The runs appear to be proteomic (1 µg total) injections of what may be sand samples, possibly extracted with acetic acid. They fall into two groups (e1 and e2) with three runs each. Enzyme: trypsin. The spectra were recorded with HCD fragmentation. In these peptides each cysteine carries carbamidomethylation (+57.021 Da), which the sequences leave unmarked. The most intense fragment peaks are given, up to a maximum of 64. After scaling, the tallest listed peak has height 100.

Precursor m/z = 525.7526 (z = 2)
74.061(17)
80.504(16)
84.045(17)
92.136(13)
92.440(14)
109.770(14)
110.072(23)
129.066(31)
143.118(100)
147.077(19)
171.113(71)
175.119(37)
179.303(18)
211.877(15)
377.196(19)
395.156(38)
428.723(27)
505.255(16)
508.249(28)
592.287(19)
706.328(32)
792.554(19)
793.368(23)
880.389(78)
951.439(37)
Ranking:
1. VASSNSQAMR, probability 99%
Modifications: none | Elemental formula: C40H71N15O16S | Monoisotopic mass: 1049.4924 Da | Matched intensity: 61% | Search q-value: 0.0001 | Observed mass: 1049.491 Da | Order not shown by the fragments: A8-M9
Annotated peaks: 175.119 [y1], 377.196 [y3], 505.255 [y4], 592.287 [y5], 706.328 [y6], 793.368 [y7], 880.389 [y8], 951.439 [y9], 171.113 [b2], 143.118 [a2], 84.045 [immonium Q-NH3]